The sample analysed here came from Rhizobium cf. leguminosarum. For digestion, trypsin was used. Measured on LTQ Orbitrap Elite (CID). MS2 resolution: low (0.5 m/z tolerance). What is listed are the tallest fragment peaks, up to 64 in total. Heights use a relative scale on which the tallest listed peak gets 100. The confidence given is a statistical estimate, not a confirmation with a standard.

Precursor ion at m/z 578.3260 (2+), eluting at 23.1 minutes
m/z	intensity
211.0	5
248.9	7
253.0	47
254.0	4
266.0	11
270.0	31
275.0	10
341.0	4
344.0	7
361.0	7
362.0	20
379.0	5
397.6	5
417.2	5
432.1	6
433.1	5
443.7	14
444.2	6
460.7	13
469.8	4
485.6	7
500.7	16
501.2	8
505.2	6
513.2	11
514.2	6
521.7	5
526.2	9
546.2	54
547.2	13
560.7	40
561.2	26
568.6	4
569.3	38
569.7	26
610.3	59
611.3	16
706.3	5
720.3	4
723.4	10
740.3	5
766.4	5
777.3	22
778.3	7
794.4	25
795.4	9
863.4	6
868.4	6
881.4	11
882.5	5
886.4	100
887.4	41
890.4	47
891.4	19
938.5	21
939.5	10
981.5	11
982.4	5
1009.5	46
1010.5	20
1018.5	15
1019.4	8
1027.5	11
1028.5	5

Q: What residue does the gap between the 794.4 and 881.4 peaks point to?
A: The gap amounts to 87.0; the matching residue is serine (S) at residue mass 87.0.

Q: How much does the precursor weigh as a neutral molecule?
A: 1154.637 Da, i.e. (m/z − 1.00728) × 2.

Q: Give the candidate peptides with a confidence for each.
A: LRPGADLASGAK (confidence 0.99)

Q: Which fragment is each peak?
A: b2-NH3 = 253.0, b2 = 270.0, y3 = 275.0, y4-H2O = 344.0, y4 = 362.0, y10++ = 443.7, y11++ = 521.7, y6 = 546.2, y6 iso1 = 547.2, prec-H2O++ = 569.3, b6 = 610.3, b6 iso1 = 611.3, b7-NH3 = 706.3, b7 = 723.4, a8 = 766.4, b8-NH3 = 777.3, b8-NH3 iso1 = 778.3, b8 = 794.4, b8 iso1 = 795.4, b9-H2O = 863.4, y10-H2O = 868.4, b9 = 881.4, b9 iso1 = 882.5, y10 = 886.4, y10 iso1 = 887.4, b10 = 938.5, b10 iso1 = 939.5, a11 = 981.5, b11 = 1009.5, b11 iso1 = 1010.5

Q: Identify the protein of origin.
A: Bifunctional protein GlmU (glmU, A0A179BEN9, Rhizobium leguminosarum), residues 317 to 328 (not unique: other genes encoding it, 1).